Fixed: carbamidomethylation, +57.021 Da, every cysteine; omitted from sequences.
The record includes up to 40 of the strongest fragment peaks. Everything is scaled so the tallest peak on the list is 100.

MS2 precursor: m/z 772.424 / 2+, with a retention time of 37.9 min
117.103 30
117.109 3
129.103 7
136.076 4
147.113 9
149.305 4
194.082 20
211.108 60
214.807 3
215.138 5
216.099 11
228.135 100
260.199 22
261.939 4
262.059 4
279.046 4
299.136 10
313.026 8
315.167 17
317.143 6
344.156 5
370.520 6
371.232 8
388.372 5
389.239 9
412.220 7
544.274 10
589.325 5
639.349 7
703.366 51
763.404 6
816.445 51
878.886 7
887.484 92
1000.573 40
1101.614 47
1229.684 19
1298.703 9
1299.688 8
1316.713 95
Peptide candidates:
* VQSQTLAINEAEIK [high]
Theoretical neutral mass: 1542.8253 Da; Explained intensity: 85%
Fragment assignments: 129.103 [y1-H2O] | 147.113 [y1] | 211.108 [b2-NH3] | 215.138 [internal TL] | 216.099 [internal QS] | 228.135 [b2] | 260.199 [y2] | 315.167 [b3] | 344.156 [internal QSQ] | 371.232 [y3-H2O] | 389.239 [y3] | 544.274 [b5] | 589.325 [y5] | 639.349 [b6-H2O] | 703.366 [y6] | 763.404 [prec-H2O^2] | 816.445 [y7] | 887.484 [y8] | 1000.573 [y9] | 1101.614 [y10] | 1229.684 [y11] | 1298.703 [y12-H2O] | 1299.688 [y12-NH3] | 1316.713 [y12]

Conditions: The specimen is from Homo sapiens. Peptide fragmentation: HCD.